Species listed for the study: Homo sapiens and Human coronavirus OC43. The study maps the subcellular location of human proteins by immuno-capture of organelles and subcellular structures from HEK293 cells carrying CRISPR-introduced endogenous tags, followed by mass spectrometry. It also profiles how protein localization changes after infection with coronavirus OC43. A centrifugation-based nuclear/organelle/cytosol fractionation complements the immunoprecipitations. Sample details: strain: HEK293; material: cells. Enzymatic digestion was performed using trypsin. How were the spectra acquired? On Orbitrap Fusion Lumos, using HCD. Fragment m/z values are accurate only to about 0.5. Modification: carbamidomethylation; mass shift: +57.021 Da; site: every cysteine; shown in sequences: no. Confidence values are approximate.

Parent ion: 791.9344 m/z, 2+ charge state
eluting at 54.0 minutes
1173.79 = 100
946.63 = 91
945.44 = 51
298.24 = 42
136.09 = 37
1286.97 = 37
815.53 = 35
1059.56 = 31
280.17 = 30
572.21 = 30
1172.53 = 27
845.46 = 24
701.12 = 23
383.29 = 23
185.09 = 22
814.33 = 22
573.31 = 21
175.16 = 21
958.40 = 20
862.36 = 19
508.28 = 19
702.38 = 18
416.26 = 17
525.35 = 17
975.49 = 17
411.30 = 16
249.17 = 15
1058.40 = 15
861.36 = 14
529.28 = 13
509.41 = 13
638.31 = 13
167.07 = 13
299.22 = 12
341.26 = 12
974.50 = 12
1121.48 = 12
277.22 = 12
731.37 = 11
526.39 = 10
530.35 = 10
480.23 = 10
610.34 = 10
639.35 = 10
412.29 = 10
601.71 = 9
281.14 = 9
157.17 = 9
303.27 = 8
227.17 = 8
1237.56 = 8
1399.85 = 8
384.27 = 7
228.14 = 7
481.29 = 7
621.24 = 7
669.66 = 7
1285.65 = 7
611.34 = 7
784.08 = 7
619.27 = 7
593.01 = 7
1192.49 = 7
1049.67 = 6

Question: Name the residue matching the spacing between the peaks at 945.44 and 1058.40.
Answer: The residue mass of leucine or isoleucine (L/I) is 113.08, which matches the gap of 112.96.

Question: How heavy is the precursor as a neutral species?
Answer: That works out to 1581.854 Da: (m/z − 1.00728) × 2.

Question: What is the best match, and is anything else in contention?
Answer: PSLINIMIEPQATR (confident)

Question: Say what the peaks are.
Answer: a2 or y1-H2O at 157.17 | b2-H2O at 167.07 | y1 at 175.16 | b2 at 185.09 | b3-H2O at 280.17 | b3 at 298.24 | a4 at 383.29 | b4 at 411.30 | b5-NH3 at 508.28 | b5 at 525.35 | y5 at 572.21 | a6 at 610.34 | b6-NH3 at 621.24 | b6 at 638.31 | y6 at 701.12 | y7 at 814.33 | y8 at 945.44 | y9 at 1058.40 | y10 at 1172.53 | y11 at 1285.65

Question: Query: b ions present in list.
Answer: b2, b3, b4, b5 and b6.

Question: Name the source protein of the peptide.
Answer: 2-hydroxyacyl-CoA lyase 1 (HACL1, Q9UJ83, Homo sapiens), residues 552 to 565.

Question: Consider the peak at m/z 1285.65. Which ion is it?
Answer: Ion: y11. m/z: 1285.65. Corresponds to the last 11 residues (INIMIEPQATR), charge 1+.